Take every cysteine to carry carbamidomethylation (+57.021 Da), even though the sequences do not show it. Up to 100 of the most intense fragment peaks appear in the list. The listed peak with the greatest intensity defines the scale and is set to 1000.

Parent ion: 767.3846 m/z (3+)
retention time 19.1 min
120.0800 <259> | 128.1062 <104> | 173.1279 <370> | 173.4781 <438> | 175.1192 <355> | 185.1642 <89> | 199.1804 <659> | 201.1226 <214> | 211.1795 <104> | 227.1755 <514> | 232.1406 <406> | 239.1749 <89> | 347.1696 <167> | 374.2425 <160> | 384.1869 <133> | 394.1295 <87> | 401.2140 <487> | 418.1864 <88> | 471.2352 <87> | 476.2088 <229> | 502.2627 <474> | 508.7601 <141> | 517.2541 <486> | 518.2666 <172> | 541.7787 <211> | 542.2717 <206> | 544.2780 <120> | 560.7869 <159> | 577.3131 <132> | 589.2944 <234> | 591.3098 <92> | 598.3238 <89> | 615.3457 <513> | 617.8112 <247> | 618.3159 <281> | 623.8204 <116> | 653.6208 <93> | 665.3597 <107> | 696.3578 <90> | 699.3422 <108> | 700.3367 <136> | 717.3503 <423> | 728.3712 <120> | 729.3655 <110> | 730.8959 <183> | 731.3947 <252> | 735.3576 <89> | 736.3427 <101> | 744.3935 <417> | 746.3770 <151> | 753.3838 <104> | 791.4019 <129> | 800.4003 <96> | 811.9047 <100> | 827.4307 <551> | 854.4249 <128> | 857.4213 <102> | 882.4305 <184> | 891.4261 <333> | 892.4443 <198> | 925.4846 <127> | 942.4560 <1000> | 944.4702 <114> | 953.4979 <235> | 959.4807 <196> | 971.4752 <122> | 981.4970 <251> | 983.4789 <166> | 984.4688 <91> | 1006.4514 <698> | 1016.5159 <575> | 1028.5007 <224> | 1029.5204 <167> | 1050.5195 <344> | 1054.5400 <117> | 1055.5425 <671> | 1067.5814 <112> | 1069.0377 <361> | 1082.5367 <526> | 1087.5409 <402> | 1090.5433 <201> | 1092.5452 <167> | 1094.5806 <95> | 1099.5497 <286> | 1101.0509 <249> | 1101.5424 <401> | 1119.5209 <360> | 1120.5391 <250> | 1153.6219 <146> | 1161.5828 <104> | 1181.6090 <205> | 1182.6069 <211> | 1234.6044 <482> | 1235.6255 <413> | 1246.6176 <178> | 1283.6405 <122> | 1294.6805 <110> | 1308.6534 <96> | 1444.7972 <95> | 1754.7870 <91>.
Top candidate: VTCRPPK(+114.04)EVIDM(+15.99)ELTPER
Match confidence: secure
Alternatives: none
Modifications: a diglycine remnant of ubiquitin on K7 and oxidation on M12
Molecular formula: C96H162N28O33S2
Theoretical neutral mass: 2299.1301 Da
Precursor error: +0.8 ppm
Matched intensity: 46%
Matched peaks: a2 = 173.1279, y1 = 175.1192, b2 = 201.1226, y3-NH3 = 384.1869, y3 = 401.2140, internal TCR = 418.1864, y4 = 502.2627, b4 = 517.2541, b8^2 = 541.7787, b9^2 = 591.3098, y5-NH3 = 598.3238, y5 = 615.3457, internal PPK(+114.04)EV = 665.3597, b11-H2O^2 = 696.3578, y6 = 744.3935, y7-CH4SO = 827.4307, y7 = 891.4261, y14^2 = 892.4443, y8-CH4SO = 942.4560, b7 = 953.4979, y8 = 1006.4514, y16^2 = 1050.5195, a8 = 1054.5400, y9-CH4SO = 1055.5425, y17-CH4SO^2 = 1069.0377, b8 = 1082.5367, y17^2 = 1101.0509, y9-H2O = 1101.5424, y9 = 1119.5209, a9 = 1153.6219, b9 = 1181.6090, b9 iso1 = 1182.6069, y11-CH4SO = 1283.6405, b10 = 1294.6805

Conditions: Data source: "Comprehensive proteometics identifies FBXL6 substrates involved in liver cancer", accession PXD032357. The origin of the sample is Mus musculus. The sample: material: liver tissue; health: tumour-adjacent tissue. Protein cleavage by trypsin. Instrument: Orbitrap Fusion, HCD.